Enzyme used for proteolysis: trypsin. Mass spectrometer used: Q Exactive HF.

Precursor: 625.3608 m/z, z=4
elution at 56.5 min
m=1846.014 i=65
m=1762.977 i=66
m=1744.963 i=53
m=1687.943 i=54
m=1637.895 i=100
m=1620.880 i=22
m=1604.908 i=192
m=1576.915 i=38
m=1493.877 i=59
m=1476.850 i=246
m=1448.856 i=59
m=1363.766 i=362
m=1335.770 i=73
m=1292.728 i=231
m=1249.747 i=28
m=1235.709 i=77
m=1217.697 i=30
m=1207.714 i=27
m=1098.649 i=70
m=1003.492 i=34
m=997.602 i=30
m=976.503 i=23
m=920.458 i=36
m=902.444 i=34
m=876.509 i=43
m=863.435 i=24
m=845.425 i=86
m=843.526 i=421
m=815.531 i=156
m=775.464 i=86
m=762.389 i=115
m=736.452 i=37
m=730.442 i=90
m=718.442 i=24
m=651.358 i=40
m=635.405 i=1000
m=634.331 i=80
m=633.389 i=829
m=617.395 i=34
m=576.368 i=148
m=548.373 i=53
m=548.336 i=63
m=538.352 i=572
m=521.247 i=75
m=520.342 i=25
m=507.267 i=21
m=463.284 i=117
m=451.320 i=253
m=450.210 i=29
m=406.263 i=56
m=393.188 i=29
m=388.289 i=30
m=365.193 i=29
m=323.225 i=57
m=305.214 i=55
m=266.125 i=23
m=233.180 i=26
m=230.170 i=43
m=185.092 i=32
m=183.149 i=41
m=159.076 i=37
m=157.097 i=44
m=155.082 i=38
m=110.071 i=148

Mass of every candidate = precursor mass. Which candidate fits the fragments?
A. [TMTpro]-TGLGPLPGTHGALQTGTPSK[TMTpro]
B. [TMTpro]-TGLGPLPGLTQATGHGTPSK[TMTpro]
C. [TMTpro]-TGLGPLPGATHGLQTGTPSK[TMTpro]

Answer: A
Matching b and y ions: 18 for A, 12 for B and 15 for C.

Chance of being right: 99%
What each peak is:
451.320 → y1
538.352 → y2
635.405 → y3
736.452 → y4
406.263 → b1
463.284 → b2
576.368 → b3
633.389 → b4
730.442 → b5
843.526 → b6
997.602 → b8
1098.649 → b9
1235.709 → b10
1292.728 → b11
1363.766 → b12
1476.850 → b13
1604.908 → b14
1762.977 → b16
520.342 → y2-H2O
617.395 → y3-H2O
718.442 → y4-H2O
775.464 → y5-H2O
876.509 → y6-H2O
1637.895 → y14-H2O
1217.697 → b10-H2O
1687.943 → b15-H2O
1744.963 → b16-H2O
1846.014 → b17-H2O
548.373 → a3
815.531 → a6
1207.714 → a10
1335.770 → a12
1448.856 → a13
1576.915 → a14
155.082 → int(GP)
157.097 → int(PS-CO)
159.076 → int(GT)
185.092 → int(PS)
266.125 → int(HGA)
393.188 → int(PGTH)
450.210 → int(PGTHG)
521.247 → int(PGTHGA)
110.071 → Imm-H
305.214 → intact tag